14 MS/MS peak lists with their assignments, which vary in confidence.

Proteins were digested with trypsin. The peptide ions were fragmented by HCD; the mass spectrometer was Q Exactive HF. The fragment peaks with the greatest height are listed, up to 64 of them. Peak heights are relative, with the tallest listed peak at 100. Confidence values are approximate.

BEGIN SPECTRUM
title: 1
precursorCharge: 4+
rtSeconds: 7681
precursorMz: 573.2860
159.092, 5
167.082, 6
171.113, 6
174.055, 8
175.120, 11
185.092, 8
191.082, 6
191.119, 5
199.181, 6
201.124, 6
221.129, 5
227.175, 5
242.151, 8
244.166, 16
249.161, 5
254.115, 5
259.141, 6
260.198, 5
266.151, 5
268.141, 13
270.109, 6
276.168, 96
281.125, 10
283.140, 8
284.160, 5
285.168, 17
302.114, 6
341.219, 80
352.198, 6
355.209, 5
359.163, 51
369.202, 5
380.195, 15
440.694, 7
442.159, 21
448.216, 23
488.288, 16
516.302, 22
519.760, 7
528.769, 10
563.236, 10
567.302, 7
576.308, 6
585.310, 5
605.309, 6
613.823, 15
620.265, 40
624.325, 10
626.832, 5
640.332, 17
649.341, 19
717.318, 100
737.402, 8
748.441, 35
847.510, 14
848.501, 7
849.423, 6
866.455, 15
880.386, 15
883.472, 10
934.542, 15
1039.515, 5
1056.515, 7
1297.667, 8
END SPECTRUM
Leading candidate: QRPGQGLEW[Trp->Kynurenin]IGAIYPGDGDTR (probable)
Theoretical neutral mass: 2289.1138 Da; Precursor error: +0.5 ppm; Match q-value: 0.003
Peak assignments:
  717.318 y7+
  276.168 y2+
  359.163 y7++
  620.265 y6+
  448.216 y4+
  442.159 internal PGDGD
  649.341 b12++
  640.332 b12-H2O++
  285.168 b2+
  880.386 y8+
  613.823 b11++
  866.455 b8+
  268.141 b2-NH3+
  175.120 y1+
  563.236 y5+
  624.325 b6+
  528.769 b9++
  1297.667 b12+
  242.151 internal IGA
  283.140 internal PGQ
  737.402 b7+
  519.760 b9-H2O++
  440.694 y8++
  1056.515 b9+
  567.302 b5+
  605.309 b11-NH3++
  270.109 internal PGD
  576.308 b10-H2O++
  849.423 b8-NH3+
  259.141 y2-NH3+
  171.113 internal GL
  1039.515 b9-NH3+
  369.202 b7++
  159.092 imm(W)
  585.310 b10++

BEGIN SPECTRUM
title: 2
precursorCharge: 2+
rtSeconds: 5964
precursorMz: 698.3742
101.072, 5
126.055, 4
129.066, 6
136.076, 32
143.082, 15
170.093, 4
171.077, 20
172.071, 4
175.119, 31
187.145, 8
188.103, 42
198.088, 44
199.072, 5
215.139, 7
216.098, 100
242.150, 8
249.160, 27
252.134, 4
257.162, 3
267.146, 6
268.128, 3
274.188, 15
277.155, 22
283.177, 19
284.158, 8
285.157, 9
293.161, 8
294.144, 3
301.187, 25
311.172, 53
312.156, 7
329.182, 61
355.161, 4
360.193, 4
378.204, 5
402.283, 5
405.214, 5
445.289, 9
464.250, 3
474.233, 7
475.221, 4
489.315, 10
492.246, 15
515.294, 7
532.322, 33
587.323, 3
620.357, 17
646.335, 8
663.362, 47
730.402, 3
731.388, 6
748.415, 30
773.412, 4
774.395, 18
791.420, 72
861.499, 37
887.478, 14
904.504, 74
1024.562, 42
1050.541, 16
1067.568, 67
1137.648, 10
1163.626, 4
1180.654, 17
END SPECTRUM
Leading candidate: NTLYLQMSK[Carbamyl]VR (probable)
Theoretical neutral mass: 1394.7340 Da; Precursor error: -0.1 ppm; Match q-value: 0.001
Peak assignments:
  216.098 b2+
  904.504 y7+
  791.420 y6+
  1067.568 y8+
  329.182 b3+
  311.172 b3-H2O+
  663.362 y5+
  198.088 b2-H2O+
  188.103 a2+
  532.322 y4+
  136.076 imm(Y)
  175.119 y1+
  249.160 internal LY-CO
  301.187 a3+
  277.155 internal LY
  774.395 y6-NH3+
  1180.654 y9+
  1050.541 y8-NH3+
  274.188 y2+
  492.246 b4+
  887.478 y7-NH3+
  445.289 y3+
  187.145 internal TL-CO
  242.150 internal LQ
  646.335 y5-NH3+
  215.139 internal TL
  312.156 b3-NH3+
  515.294 y4-NH3+
  474.233 b4-H2O+
  199.072 b2-NH3+
  405.214 internal YLQ
  101.072 imm(Q)
  378.204 internal TLY
  1163.626 y9-NH3+
  475.221 b4-NH3+
  773.412 y6-H2O+
  360.193 internal TLY-H2O
  587.323 b5-H2O+
  257.162 y2-NH3+
  464.250 a4+

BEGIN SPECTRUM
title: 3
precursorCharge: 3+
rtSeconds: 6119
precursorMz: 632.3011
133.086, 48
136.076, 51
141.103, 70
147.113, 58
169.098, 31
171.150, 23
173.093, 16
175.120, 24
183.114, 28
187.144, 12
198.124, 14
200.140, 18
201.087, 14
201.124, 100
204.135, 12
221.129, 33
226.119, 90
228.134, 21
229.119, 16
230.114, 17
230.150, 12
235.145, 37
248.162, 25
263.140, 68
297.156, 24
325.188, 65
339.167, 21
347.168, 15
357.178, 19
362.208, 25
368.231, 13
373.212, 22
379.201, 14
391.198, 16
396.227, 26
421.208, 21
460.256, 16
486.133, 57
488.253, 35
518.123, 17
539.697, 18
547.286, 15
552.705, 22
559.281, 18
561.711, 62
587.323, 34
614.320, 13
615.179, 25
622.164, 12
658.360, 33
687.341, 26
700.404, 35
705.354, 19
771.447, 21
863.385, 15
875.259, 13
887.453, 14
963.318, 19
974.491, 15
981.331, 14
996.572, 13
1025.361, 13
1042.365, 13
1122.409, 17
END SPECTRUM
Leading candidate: DIQM[Oxidation]TQSTSS[Dehydrated]LSASLGDR (possible) or DIQM[Oxidation]TQSTSSLS[Dehydrated]ASLGDR (unlikely) or DIQM[Oxidation]TQSTS[Dehydrated]SLSASLGDR (unlikely)
The peaks do not settle the modification site.
Peak assignments (top candidate):
  201.124 a2+
  687.341 y7-H2O+
  175.120 y1+
  339.167 b3-H2O+
  357.178 b3+
  705.354 y7+
  229.119 b2+
  460.256 y4+
  347.168 y3+
  974.491 y10+
  547.286 y5+
  887.453 y9+

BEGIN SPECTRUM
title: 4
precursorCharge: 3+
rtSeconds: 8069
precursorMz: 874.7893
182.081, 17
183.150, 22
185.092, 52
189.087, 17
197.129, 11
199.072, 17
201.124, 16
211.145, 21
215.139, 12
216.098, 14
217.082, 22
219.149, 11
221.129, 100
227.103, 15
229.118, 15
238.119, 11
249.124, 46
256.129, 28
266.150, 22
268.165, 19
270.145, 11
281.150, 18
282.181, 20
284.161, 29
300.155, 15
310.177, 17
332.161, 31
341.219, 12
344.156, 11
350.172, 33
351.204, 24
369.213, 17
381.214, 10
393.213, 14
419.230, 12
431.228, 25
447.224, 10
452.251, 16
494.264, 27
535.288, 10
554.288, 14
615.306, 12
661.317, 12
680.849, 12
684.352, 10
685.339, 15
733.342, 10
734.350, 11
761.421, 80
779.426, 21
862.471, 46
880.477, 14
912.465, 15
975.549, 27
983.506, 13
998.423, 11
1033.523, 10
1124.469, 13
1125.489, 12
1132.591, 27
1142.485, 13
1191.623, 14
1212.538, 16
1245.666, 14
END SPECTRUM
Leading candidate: not identified

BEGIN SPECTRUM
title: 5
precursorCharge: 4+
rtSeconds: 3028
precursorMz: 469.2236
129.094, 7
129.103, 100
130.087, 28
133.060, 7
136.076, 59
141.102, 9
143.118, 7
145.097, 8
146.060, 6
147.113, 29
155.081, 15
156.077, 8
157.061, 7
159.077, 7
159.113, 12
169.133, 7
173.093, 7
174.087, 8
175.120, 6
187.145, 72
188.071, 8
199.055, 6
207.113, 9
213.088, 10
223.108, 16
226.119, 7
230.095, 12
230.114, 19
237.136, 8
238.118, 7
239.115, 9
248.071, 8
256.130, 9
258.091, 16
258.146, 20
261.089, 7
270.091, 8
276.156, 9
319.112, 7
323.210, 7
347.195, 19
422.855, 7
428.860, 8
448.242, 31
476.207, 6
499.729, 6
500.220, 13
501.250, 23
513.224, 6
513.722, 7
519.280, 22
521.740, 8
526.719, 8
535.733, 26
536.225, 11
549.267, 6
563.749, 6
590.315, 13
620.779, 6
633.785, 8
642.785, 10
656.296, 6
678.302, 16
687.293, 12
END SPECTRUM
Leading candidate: TLKGETTTEAVDAATAEK + a calcium ion in place of two protons (+37.947 Da) (site open) (possible)
Peak assignments:
  129.103 y1-H2O+
  187.145 a2+
  448.242 y4+
  147.113 y1+
  130.087 y1-NH3+
  535.733 b10++
  519.280 y5+
  258.146 y2-H2O+
  347.195 y3+
  678.302 b13++
  590.315 y6+
  500.220 b9++
  642.785 b12++
  276.156 y2+
  633.785 b12-H2O++

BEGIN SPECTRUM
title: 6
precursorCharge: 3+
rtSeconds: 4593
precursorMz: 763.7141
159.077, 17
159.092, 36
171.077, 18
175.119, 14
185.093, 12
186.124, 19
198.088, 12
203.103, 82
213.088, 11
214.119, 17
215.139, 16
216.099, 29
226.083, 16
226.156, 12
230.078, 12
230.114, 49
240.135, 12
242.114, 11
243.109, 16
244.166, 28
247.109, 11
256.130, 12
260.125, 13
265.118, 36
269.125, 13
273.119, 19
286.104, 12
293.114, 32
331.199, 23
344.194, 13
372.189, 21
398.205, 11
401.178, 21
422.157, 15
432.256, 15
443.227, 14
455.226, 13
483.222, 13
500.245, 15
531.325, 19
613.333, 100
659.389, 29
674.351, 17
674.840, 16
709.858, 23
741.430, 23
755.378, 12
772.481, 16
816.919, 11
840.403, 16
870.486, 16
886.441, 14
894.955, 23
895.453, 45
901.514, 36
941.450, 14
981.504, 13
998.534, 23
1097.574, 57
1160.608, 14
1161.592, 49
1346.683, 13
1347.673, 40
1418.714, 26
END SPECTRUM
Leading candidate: ASQNVGTNVAWYQQ[Deamidated]KPGQSPK (likely) or ASQNVGTNVAWYQ[Deamidated]QKPGQSPK (unlikely)
The peaks do not settle the modification site.
Peak assignments (top candidate):
  613.333 y6+
  1161.592 y10+
  895.453 y16++
  1347.673 y11+
  159.092 imm(W)
  244.166 y2+
  1418.714 y12+
  741.430 y7+
  709.858 y12++
  331.199 y3+
  998.534 y9+
  372.189 internal NVGT
  401.178 b4+
  273.119 internal GTN
  674.351 y11++
  159.077 b2+
  500.245 b5+
  886.441 y16-H2O++
  269.125 b3-H2O+
  981.504 y9-NH3+
  483.222 b5-NH3+
  226.156 y2-H2O+

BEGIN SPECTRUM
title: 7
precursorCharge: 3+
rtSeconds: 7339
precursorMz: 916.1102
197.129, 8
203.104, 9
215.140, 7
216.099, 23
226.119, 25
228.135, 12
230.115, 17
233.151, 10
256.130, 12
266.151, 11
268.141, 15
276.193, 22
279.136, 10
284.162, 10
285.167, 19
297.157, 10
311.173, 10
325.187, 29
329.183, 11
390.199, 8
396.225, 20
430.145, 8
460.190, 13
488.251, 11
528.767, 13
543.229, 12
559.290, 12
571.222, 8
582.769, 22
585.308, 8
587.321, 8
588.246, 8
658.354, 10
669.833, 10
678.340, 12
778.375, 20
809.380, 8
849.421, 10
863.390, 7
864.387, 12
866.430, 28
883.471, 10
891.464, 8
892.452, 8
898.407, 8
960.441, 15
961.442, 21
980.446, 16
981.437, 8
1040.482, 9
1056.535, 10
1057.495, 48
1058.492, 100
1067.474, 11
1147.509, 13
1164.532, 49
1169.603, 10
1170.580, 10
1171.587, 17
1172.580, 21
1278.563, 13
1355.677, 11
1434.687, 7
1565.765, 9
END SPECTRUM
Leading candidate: QRPGQGLEW[Trp->Kynurenin]IGEINPSNGGTNFNEK (possible)
Peak assignments:
  1164.532 y11+
  325.187 internal INP
  216.099 internal GGT
  582.769 y11++
  285.167 b2+
  980.446 y9+
  268.141 b2-NH3+
  528.767 b9++
  1278.563 y12+
  1147.509 y11-NH3+
  678.340 b12++
  1355.677 b12+
  1067.474 y10+
  669.833 b12-NH3++
  849.421 b8-NH3+
  1169.603 b10+
  1565.765 b14-NH3+
  585.308 b10++
  809.380 y7+
  390.199 y3+

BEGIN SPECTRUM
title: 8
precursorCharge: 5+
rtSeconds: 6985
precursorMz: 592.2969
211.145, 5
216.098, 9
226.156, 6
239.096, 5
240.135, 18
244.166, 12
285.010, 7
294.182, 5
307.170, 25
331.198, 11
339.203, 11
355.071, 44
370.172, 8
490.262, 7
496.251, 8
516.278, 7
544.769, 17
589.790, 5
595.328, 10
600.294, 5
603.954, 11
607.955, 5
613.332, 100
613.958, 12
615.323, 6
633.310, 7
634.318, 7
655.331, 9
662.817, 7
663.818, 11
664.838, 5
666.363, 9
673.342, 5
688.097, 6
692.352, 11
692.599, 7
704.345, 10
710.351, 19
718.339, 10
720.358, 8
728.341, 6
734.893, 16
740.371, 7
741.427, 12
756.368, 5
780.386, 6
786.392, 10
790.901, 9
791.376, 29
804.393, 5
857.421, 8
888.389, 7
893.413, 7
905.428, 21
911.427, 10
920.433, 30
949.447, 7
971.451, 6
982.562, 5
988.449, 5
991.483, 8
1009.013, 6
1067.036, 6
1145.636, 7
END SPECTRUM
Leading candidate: SSQSLVHSN[Deamidated]GNTYLHWYLQKPGQSPK (possible) or SSQ[Deamidated]SLVHSNGNTYLHWYLQKPGQSPK (unlikely) or SSQSLVHSNGN[Deamidated]TYLHWYLQKPGQSPK (unlikely)
The peaks do not settle the modification site.
Peak assignments (top candidate):
  613.332 y6+
  307.170 y6++
  734.893 y12++
  741.427 y7+
  244.166 y2+
  331.198 y3+
  666.363 y11++
  370.172 internal PGQS
  516.278 y5+
  1145.636 y10+
  490.262 y12+++
  740.371 y19+++
  1009.013 y17++
  226.156 y2-H2O+
  600.294 internal YLHW
  982.562 y9+
  988.449 b17++

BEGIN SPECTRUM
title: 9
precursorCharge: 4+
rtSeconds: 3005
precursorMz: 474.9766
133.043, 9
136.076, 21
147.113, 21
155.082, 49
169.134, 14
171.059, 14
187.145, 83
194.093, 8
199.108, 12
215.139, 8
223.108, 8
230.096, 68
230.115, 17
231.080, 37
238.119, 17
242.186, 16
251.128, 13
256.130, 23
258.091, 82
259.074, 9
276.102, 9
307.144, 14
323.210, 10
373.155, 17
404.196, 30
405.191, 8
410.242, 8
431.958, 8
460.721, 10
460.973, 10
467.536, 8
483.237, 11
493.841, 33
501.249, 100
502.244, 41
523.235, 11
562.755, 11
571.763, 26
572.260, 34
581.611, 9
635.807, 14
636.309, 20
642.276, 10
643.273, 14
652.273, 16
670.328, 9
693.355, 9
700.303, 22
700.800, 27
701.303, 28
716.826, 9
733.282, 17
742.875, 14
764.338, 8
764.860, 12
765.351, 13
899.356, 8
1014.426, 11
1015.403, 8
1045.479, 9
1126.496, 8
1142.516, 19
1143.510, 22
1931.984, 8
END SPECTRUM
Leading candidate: GPTIKPC[Carbamidomethyl]P[Oxidation]PC[Carbamidomethyl]KC[Carbamidomethyl]PAPNS (unlikely) or GPTIKPC[Carbamidomethyl]PP[Oxidation]C[Carbamidomethyl]KC[Carbamidomethyl]PAPNS (unlikely) or GPTIKPC[Carbamidomethyl]PPC[Carbamidomethyl]KC[Carbamidomethyl]P[Oxidation]APNS (unlikely) or GPTIKPC[Carbamidomethyl]PPC[Carbamidomethyl]KC[Carbamidomethyl]PAP[Oxidation]NS (unlikely)
The peaks do not settle the modification site.
Peak assignments (top candidate):
  155.082 b2+
  572.260 y10++
  701.303 y12++ M+1
  700.800 y12++
  256.130 b3+
  1143.510 y10+
  238.119 b3-H2O+
  652.273 y11++
  643.273 y11-H2O++
  764.860 y13++
  562.755 b10++
  460.721 y16++++
  460.973 y16++++ M+1
  133.043 imm(C(cam))
  581.611 y15+++
  1126.496 y10-NH3+

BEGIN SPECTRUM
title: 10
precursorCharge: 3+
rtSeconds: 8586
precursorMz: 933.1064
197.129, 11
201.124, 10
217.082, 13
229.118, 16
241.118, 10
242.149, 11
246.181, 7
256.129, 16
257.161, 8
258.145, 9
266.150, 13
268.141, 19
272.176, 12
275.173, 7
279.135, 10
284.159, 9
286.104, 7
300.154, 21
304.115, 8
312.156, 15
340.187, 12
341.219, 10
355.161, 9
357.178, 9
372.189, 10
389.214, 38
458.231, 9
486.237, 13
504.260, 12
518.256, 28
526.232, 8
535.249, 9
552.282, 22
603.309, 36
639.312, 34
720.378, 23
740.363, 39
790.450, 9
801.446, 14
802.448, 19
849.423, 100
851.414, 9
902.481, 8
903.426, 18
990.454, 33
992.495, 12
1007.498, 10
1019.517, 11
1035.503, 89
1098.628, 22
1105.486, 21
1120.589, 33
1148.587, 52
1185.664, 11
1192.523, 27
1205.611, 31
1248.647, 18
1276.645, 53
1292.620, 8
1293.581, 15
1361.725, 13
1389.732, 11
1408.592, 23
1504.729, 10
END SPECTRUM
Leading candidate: Q[Ammonia-loss]RPGQGLEWIGMIHPDSGSTNYNEK (unlikely) or QRPGQ[Ammonia-loss]GLEWIGMIHPDSGSTNYNEK (unlikely)
The peaks do not settle the modification site.
Peak assignments (top candidate):
  849.423 b8+
  1035.503 b9+
  1148.587 b10+
  603.309 b11++
  1120.589 a10+
  1205.611 b11+
  518.256 b9++
  720.378 b7+
  300.154 internal GLE
  268.141 b2+
  486.237 internal GLEW
  372.189 y3-H2O+
  535.249 y4-H2O+
  258.145 y2-H2O+

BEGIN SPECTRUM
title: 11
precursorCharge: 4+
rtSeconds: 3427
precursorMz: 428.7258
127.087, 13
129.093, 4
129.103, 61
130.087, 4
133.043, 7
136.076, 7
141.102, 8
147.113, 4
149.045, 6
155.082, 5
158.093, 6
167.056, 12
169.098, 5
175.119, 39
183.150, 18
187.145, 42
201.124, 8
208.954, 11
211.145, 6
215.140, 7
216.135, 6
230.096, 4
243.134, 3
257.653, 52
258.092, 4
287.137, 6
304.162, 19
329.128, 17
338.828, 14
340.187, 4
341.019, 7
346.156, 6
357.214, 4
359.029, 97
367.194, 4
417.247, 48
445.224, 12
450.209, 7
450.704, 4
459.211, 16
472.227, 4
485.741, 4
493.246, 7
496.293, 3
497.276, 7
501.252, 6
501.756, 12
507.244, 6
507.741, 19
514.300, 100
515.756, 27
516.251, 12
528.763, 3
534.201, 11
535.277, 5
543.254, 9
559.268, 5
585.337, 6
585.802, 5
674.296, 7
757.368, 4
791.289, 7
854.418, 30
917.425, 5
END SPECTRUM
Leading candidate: C[Carbamidomethyl]K[Carboxymethyl]VNNKDLPAPIER (likely) or [Carboxymethyl]-C[Carbamidomethyl]KVNNKDLPAPIER (unlikely)
The peaks do not settle the modification site.
Peak assignments (top candidate):
  514.300 y4+
  257.653 y4++
  417.247 y3+
  175.119 y1+
  515.756 b8++
  304.162 y2+
  183.150 internal LP-CO
  329.128 b2-H2O+
  459.211 b7++
  141.102 internal PA-CO
  497.276 y4-NH3+
  450.209 b7-H2O++
  215.140 internal IE-CO
  674.296 b5+
  133.043 a1+
  211.145 internal LP
  585.337 y5+
  287.137 y2-NH3+
  158.093 y1-NH3+
  507.244 b8-NH3++
  169.098 internal PA
  917.425 b7+
  340.187 internal PIE
  357.214 internal KDL
  243.134 internal IE
  496.293 y4-H2O+

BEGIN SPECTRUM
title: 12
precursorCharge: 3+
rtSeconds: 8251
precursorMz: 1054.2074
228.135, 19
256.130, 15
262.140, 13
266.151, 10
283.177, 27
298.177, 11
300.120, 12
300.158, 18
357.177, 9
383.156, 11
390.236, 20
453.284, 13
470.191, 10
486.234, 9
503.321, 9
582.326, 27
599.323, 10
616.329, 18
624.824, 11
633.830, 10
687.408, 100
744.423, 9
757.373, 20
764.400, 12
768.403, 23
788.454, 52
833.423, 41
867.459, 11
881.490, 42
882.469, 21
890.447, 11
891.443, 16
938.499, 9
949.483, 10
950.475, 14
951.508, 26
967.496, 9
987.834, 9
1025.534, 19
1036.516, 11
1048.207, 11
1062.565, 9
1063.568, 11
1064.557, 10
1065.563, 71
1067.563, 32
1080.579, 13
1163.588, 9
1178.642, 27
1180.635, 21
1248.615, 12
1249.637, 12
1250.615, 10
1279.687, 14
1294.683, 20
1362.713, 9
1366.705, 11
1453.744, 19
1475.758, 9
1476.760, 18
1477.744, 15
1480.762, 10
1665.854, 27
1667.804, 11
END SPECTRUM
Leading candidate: QAPGKGLEWIGEINPDSSTINYTPSLKDK isolated at M+2 (confident)
Theoretical neutral mass: 3157.5932 Da; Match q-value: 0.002
Peak assignments:
  687.408 y6+
  1065.563 y9+
  788.454 y7+
  833.423 y15++
  1665.854 y15+
  283.177 internal PGK
  582.326 internal PGKGLE
  1178.642 y10+
  951.508 y8+
  390.236 y3+
  1453.744 y13+
  228.135 internal IN
  300.158 internal GLE
  1476.760 b14-NH3+
  950.475 b9-NH3+
  1279.687 y11+
  262.140 y2+
  453.284 internal PGKGL
  1080.579 b10+
  1249.637 b12-NH3+
  300.120 internal PDS
  764.400 b8-NH3+
  298.177 internal PSL
  1063.568 b10-NH3+
  1366.705 y12+
  890.447 y16++
  624.824 b12-H2O++
  633.830 b12++
  949.483 b9-H2O+
  1362.713 b13-NH3+
  1062.565 b10-H2O+
  1475.758 b14-H2O+
  486.234 internal GLEW
  357.177 internal EIN
  503.321 y4+
  967.496 b9+

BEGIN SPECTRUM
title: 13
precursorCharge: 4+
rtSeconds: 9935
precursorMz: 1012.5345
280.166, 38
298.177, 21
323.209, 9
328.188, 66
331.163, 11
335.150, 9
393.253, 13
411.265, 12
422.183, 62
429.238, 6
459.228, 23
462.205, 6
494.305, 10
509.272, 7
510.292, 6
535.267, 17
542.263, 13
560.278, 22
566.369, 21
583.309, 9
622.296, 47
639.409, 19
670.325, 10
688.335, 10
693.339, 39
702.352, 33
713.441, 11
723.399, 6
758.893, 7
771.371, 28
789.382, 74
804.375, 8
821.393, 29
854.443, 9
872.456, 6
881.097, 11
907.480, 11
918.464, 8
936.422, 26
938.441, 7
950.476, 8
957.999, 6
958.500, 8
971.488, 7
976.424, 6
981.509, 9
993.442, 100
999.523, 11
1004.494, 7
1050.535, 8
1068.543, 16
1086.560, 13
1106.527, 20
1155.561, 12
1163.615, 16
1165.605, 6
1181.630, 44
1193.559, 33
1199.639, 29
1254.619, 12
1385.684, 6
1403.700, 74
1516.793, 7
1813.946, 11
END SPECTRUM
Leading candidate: unknown

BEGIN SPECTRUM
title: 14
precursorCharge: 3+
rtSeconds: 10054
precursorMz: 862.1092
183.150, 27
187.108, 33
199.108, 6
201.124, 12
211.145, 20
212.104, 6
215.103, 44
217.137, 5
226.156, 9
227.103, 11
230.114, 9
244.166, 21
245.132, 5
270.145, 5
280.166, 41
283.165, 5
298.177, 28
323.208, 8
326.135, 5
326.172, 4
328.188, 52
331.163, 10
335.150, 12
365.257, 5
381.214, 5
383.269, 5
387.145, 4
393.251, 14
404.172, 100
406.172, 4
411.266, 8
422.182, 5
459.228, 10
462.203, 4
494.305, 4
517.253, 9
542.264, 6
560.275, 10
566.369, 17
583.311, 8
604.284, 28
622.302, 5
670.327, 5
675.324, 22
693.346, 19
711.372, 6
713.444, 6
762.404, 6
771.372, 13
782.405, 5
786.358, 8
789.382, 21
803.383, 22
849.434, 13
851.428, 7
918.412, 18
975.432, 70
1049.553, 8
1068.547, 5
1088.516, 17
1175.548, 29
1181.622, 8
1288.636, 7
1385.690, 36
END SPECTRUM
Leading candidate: not identified